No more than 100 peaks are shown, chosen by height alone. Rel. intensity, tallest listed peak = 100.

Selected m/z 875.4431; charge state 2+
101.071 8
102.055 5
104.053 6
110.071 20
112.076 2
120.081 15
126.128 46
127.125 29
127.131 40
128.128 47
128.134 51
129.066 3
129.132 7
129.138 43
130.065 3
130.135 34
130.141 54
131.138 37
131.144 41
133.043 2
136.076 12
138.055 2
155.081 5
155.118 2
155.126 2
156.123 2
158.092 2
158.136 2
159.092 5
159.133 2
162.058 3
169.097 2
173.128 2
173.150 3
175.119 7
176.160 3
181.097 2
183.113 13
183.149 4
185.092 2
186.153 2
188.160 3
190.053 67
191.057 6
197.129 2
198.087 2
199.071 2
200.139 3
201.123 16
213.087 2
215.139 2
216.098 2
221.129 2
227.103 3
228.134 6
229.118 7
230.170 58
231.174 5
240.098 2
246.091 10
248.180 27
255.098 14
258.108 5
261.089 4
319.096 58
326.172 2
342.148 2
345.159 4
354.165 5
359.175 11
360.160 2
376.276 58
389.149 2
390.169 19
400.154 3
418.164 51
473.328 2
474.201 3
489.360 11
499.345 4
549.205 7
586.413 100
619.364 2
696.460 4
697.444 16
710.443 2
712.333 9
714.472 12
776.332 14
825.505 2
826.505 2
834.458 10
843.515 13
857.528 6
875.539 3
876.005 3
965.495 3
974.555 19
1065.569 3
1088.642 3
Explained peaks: 376.276 y(1) +K[TMT6plex]; 489.360 y(2) +I; 586.413 y(3) +P; 714.472 y(4) +Q; 843.515 y(5) +E; 974.555 y(6) +M; 190.053 b(1) +[Acetyl]-M[Oxidation]; 319.096 b(2) +E; 418.164 b(3) +V; 549.205 b(4) +M; 776.332 b(6) +NL; 696.460 y(4)-H2O; 697.444 y(4)-NH3; 825.505 y(5)-H2O; 255.098 b(2)-CH4SO; 354.165 b(3)-CH4SO; 400.154 b(3)-H2O; 712.333 b(6)-CH4SO; 162.058 a(1); 390.169 a(3); 200.139 int NL-CO; 201.123 int EV-CO; 228.134 int NL; 229.118 int EV; 240.098 int EQ-H2O; 246.091 int MN; 258.108 int EQ; 261.089 int ME; 342.148 int EVM-H2O; 345.159 int VMN; 359.175 int MNL; 360.160 int EVM; 389.149 int MEQ; 474.201 int EVMN; 101.071 imm. Q; 102.055 imm. E; 104.053 imm. M; 230.170 cleaved tag; 126.128 tag reporter; 127.125 tag reporter; 127.131 tag reporter; 128.128 tag reporter; 128.134 tag reporter; 129.132 tag reporter; 129.138 tag reporter; 130.135 tag reporter; 130.141 tag reporter; 131.138 tag reporter; 131.144 tag reporter; 191.057 b(1) isotope; 231.174 cleaved tag isotope
ID: [Acetyl]-M[Oxidation]EVMNLMEQPIK[TMT6plex]
Posterior probability: 99%
PTMs: acetylation on the N-terminus, oxidation on M1 and a TMT 6/10/11-plex tag on K12
Elemental formula: C72[13C]4H129N16[15N]O23S3
Calculated monoisotopic mass: 1748.8714 Da
Error: +0.1 ppm
Cleavages seen: 10 of 11
Protein: Junction plakoglobin (JUP, P14923)
Species: Homo sapiens
Measured neutral mass: 1748.872 Da
Residues whose order the peaks leave open: N5-L6

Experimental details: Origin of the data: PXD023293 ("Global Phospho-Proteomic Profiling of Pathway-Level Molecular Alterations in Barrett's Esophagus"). The sample comes from Homo sapiens. Sample details: material: esophageal biopsy; multiplexed: Barrett's esophagus, paired adjacent normal and non-Barrett's control biopsies. Protease used: trypsin. Acquisition instrument: Q Exactive HF-X. Charge deconvolution was applied to those fragments whose charge was readable.